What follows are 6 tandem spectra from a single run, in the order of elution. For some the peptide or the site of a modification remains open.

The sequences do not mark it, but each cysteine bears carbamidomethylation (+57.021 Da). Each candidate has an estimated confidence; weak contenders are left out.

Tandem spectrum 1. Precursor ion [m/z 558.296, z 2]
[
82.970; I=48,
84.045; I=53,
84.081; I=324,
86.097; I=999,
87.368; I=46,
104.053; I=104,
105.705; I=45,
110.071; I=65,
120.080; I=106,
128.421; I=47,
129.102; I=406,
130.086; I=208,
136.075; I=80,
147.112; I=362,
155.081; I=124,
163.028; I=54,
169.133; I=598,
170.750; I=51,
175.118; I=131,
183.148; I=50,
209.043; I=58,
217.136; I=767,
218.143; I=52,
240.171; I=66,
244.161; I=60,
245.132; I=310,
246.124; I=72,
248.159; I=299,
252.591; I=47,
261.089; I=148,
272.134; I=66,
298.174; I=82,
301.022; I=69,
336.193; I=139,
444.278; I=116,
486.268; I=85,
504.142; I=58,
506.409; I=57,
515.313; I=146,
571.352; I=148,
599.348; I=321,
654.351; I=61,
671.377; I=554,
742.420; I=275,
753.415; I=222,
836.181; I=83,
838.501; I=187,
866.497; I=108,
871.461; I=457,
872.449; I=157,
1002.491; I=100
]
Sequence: IMEAPTQLGR [0.99]
Taxon: Nitrospira moscoviensis
Measured neutral mass: 1114.577 Da
Residues whose order the peaks leave open: P5-G9
Annotated peaks: immonium E-H2O at 84.05, immonium L/I at 86.10, immonium M at 104.05, y1 at 175.12, a2 at 217.14, b2 at 245.13, int. ME at 261.09, y6²⁺ at 336.19, y6-NH3 at 654.35, y6 at 671.38, y7 at 742.42, y8 at 871.46, y9 at 1002.49

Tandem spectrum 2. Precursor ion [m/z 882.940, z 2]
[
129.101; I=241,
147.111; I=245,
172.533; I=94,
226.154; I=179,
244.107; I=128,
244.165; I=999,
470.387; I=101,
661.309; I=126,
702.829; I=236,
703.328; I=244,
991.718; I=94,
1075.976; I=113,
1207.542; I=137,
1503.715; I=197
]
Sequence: WGYQVDHHAINTVPK [0.90]
Measured neutral mass: 1763.865 Da
Residues whose order the peaks leave open: W1-G2, Y3-I10, T12-V13
Annotated peaks: y1-H2O at 129.10, y1 at 147.11, y2-H2O at 226.15, b2 at 244.11, y2 at 244.17, b11²⁺ at 661.31, b12-H2O²⁺ at 702.83, b12-NH3²⁺ at 703.33, b10 at 1207.54, b13-H2O at 1503.72

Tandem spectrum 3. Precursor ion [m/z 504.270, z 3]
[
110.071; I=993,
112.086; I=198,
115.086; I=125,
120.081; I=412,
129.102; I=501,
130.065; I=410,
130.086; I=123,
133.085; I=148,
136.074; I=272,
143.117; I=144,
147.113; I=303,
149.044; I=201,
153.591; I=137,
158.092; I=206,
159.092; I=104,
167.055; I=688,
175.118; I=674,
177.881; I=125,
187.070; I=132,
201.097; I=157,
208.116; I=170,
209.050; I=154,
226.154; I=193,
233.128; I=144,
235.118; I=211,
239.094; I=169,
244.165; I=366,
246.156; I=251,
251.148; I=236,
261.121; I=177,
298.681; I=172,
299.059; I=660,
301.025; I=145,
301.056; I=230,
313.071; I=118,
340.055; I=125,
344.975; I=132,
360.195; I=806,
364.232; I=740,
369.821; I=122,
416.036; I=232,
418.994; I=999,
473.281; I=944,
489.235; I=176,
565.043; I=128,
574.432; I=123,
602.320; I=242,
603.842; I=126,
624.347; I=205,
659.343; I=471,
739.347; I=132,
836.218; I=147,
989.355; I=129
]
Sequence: LLHPYLDGELNAR [0.99]
Taxon: Nitrospira moscoviensis
Measured neutral mass: 1509.788 Da
Residues whose order the peaks leave open: L1-H3, P4-Y5, L6-D7
Annotated peaks: immonium H at 110.07, immonium R-NH3 at 112.09, immonium Y at 136.07, y1-NH3 at 158.09, y1 at 175.12, y2 at 246.16, y3 at 360.20, b3 at 364.23, y4 at 473.28, int. PYLD at 489.24, y5 at 602.32, b5 at 624.35, y6 at 659.34

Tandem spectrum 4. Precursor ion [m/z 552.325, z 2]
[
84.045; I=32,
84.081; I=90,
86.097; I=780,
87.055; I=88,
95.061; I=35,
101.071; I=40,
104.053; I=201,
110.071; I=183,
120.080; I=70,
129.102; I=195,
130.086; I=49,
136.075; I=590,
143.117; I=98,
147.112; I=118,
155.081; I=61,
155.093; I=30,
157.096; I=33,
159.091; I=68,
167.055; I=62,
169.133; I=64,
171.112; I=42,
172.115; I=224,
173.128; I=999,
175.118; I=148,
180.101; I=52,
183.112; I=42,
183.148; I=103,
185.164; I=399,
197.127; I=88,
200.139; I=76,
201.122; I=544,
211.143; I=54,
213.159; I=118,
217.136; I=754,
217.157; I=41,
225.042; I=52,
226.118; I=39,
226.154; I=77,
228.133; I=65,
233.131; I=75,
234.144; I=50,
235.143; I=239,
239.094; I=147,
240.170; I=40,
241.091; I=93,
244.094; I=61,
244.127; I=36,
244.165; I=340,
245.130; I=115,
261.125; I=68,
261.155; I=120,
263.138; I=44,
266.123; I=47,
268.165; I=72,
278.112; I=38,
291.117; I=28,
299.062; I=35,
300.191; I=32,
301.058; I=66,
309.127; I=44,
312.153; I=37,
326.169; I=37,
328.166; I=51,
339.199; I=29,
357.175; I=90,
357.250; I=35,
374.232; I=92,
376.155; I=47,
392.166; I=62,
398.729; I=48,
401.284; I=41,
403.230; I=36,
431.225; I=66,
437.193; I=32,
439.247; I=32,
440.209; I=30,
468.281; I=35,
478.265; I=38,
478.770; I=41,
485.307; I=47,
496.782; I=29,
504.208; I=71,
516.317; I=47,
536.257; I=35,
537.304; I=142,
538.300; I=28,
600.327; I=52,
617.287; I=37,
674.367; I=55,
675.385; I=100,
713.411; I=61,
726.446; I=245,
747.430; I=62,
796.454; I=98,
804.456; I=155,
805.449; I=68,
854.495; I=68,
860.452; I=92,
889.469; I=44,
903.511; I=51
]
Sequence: SLVGPIYLNK [0.99]
Taxon: Nitrospira moscoviensis
Measured neutral mass: 1102.635 Da
Residues whose order the peaks leave open: S1-L2, P5-I6, Y7-L8
Annotated peaks: immonium K-NH3 at 84.08, immonium L/I at 86.10, immonium N at 87.06, y1-H2O at 129.10, y1-NH3 at 130.09, immonium Y at 136.08, y1 at 147.11, a2 at 173.13, b2-H2O at 183.11, b2 at 201.12, y2-NH3 at 244.13, y2 at 261.16, int. GPI at 268.17, b3 at 300.19, b4-H2O at 339.20, int. GPIY at 431.23, y4 at 537.30, y6 at 747.43, y7 at 804.46
Likely also present: MIM[+15.9949]IDQLPK/2 at m/z 552.79, with y2 at 244.17, b2 at 245.13, y3 at 357.25, b3 at 392.17, y4 at 485.31, y7 at 860.45

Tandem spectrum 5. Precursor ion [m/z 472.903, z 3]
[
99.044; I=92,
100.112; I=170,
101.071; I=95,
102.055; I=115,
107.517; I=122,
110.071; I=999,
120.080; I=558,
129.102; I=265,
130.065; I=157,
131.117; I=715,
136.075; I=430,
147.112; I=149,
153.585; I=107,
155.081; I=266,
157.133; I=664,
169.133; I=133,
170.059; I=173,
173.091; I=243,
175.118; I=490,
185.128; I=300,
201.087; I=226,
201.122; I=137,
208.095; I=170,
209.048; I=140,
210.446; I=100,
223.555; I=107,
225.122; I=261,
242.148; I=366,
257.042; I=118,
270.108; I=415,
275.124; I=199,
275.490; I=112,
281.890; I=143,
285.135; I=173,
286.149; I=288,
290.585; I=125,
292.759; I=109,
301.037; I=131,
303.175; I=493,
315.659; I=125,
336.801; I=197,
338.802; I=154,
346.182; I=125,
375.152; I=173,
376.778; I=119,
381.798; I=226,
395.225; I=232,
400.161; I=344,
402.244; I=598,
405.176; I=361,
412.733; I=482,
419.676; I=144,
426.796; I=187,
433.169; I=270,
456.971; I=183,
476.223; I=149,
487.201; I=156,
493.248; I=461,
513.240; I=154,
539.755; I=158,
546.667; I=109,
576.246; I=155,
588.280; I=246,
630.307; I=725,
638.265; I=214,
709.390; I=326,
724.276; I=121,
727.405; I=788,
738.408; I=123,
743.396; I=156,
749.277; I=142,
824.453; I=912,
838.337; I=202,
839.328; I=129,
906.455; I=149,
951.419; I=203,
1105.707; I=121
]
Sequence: LQPGDYIHFNGR [0.99]
Measured neutral mass: 1415.687 Da
Residues whose order the peaks leave open: L1-Q2, G4-D5, N10-G11
Annotated peaks: immonium Q at 101.07, immonium H at 110.07, immonium F at 120.08, immonium Y at 136.08, y1 at 175.12, b2-NH3 at 225.12, b2 at 242.15, int. PGD at 270.11, y5²⁺ at 315.66, y3 at 346.18, int. PGDY at 433.17, y4-NH3 at 476.22, y4 at 493.25, y9²⁺ at 539.76, y10²⁺ at 588.28, y5 at 630.31, y6 at 743.40, y7 at 906.46

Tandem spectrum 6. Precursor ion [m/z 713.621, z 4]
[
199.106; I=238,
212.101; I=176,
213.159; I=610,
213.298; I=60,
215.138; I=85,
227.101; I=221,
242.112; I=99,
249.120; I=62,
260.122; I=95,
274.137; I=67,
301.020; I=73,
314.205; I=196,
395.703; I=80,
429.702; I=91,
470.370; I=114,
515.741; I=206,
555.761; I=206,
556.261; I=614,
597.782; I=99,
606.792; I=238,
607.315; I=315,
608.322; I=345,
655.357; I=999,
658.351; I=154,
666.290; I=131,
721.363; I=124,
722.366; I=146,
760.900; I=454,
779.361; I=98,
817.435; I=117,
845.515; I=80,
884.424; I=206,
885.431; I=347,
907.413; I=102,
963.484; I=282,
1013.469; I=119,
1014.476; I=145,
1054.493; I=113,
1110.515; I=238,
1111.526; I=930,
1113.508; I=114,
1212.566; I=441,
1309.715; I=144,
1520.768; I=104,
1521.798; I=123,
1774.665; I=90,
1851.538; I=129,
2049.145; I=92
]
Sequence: QSVQSATSSATAVIPNPPTIKDSPAVER [0.60]
Measured neutral mass: 2850.455 Da
Annotated peaks: y12²⁺ at 655.36, y6 at 658.35, y14²⁺ at 760.90, y15²⁺ at 817.44, y12 at 1309.72

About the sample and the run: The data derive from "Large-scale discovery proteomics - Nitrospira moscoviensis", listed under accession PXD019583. Sample species: Nitrospira moscoviensis. Sample conditions: run type: fraction series; strain: M-1; genome: NZ_CP011801.1; material: cells; medium: NOB mineral salts medium with nitrite; setting: membrane bioreactor, steady state; extract: soluble protein fraction, high pH reversed-phase fractionated; fraction: high pH fraction 5. Proteolysis was carried out with trypsin. Acquisition instrument: Q Exactive.